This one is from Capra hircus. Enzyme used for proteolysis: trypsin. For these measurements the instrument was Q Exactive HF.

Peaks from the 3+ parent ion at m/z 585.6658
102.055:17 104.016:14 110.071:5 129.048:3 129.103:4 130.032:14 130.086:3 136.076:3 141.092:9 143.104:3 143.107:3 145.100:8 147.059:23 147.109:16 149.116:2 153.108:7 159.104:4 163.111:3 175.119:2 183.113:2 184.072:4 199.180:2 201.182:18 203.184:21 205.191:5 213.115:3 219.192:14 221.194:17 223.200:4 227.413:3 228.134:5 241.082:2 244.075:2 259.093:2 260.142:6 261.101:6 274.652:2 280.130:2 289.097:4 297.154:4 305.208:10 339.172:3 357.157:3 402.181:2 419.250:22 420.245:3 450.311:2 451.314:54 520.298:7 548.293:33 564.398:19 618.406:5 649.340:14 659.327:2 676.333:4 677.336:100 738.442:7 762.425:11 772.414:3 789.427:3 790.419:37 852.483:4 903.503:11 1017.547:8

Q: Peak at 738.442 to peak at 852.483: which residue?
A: The difference is 114.041, which corresponds to asparagine (N), residue mass 114.043.

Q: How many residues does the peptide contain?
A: Its length is 9 residues.

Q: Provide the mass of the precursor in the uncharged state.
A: From (m/z − 1.00728) × 3 we get 1753.976 Da.

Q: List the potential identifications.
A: (itraq8)-NEEILNC(pam)LK(itraq8) (90%)

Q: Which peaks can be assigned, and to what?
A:
102.055 immonium E
228.134 internal LN
305.208 cleaved tag
419.250 b(1)
451.314 y(1)
520.298 a(2)
548.293 b(2)
564.398 y(2)
649.340 a(3)
659.327 b(3)-H2O
677.336 b(3)
738.442 y(3)
762.425 a(4)
772.414 b(4)-H2O
790.419 b(4)
852.483 y(4)
903.503 b(5)
1017.547 b(6)

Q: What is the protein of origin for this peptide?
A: Glutathione peroxidase (A0A8C2Y4B4), residues 91 to 99 (other genes whose proteins hold it: 1).